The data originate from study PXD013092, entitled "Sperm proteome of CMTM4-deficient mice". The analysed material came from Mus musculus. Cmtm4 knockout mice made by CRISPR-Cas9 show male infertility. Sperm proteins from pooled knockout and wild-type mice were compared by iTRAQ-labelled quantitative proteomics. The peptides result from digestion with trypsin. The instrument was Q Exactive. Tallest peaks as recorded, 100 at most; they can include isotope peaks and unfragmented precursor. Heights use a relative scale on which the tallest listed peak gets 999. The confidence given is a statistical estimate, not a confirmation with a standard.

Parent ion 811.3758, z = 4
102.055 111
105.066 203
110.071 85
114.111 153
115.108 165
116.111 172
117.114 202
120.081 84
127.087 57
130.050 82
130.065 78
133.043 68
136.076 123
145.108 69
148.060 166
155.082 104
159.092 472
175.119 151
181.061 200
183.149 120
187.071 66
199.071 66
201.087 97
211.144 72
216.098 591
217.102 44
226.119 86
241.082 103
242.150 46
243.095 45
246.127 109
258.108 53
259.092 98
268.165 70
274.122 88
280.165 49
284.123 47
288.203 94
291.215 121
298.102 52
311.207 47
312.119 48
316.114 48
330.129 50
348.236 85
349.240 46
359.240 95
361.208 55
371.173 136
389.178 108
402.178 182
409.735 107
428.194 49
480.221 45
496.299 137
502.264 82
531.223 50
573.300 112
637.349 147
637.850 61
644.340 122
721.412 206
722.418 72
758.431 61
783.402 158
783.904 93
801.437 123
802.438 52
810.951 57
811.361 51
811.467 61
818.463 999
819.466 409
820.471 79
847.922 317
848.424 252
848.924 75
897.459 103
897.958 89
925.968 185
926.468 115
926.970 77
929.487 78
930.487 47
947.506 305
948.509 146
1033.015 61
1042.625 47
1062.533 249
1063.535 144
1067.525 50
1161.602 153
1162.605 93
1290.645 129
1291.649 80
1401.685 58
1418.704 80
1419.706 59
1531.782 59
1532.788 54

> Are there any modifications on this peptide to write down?
Yes, this peptide carries an iTRAQ 4-plex tag on the N-terminus and an iTRAQ 4-plex tag on K8.

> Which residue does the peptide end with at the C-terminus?
Glutamate [E].

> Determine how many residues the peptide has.
27 amino acid residues.

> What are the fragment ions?
* 102.055 = imm E
* 114.111 = reporter
* 115.108 = reporter
* 116.111 = reporter
* 117.114 = reporter
* 130.050 = y1-H2O
* 136.076 = imm Y
* 145.108 = whole tag
* 148.060 = y1
* 259.092 = y2-H2O
* 312.119 = internal-EAE-H2O
* 316.114 = y3-H2O
* 330.129 = internal-EAE
* 371.173 = b2-H2O
* 389.178 = b2
* 502.264 = b3
* 573.300 = b4
* 637.349 = b9++
* 637.850 = b9++ M+1
* 644.340 = b5
* 783.402 = b11++
* 783.904 = b11++ M+1
* 847.922 = b12++
* 848.424 = b12++ M+1
* 848.924 = b12++ M+2
* 897.459 = b13++
* 897.958 = b13++ M+1
* 925.968 = b14++
* 926.468 = b14++ M+1
* 926.970 = b14++ M+2
* 1033.015 = b16++
* 1067.525 = b17-H2O++
* 1290.645 = b21++

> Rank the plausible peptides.
(+144.10)-EDLAALEK(+144.10)DYEEVGVDSVEAEAEEGEE, 99%

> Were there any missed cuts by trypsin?
Count: 1. Location: after K8.

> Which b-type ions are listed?
b2, b3, b4, b5, b9, b11, b12, b13, b14, b16 and b21.

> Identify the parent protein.
Tubulin alpha-3 chain (Tuba3a, P05214), residues 423 to 449 (shared; other genes: 1).

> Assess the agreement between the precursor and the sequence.
Computed m/z 811.3764, giving -0.7 ppm error.